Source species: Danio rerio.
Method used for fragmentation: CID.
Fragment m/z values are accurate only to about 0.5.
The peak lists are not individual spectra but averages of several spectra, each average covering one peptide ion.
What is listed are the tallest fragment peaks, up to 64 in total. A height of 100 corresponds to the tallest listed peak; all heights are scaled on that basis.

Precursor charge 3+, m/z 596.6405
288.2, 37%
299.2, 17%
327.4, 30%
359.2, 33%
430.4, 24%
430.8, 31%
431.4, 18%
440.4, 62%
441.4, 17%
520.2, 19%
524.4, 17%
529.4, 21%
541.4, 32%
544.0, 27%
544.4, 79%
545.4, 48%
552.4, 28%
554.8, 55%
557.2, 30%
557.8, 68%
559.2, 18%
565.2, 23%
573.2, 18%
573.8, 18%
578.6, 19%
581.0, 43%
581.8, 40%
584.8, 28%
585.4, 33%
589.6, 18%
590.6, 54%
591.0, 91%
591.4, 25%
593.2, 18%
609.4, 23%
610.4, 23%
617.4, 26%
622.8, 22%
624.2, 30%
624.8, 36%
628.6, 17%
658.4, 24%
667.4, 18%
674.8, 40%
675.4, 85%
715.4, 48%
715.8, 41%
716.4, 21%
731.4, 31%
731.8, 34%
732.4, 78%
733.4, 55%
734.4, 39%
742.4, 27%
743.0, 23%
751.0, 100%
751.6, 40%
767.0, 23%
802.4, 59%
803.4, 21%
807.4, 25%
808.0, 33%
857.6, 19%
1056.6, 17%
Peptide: AIAALTSGGDAQGMNAAIR (high)
Calculated mass: 1786.8996 Da; Cleavages seen: 16 of 18; Stretches of unproven order: A1-I2, A11-Q12
Annotation: 288.2 = y2, 359.2 = y3, 430.4 = y4, 544.4 = y5, 675.4 = y6, 732.4 = y7, 552.4 = y11^2, 581.0 = y12^2, 624.2 = y13^2, 674.8 = y14^2, 731.8 = y15^2, 767.0 = y16^2, 802.4 = y17^2, 440.4 = b5, 541.4 = b6, 742.4 = b9, 857.6 = b10, 1056.6 = b12, 557.2 = b13^2, 622.8 = b14^2, 715.4 = b16^2, 751.0 = b17^2, 807.4 = b18^2, 658.4 = y6-NH3, 610.4 = b7-H2O, 667.4 = b8-H2O, 299.2 = a4, 591.0 = precursor-H2O^3, 441.4 = b5 13C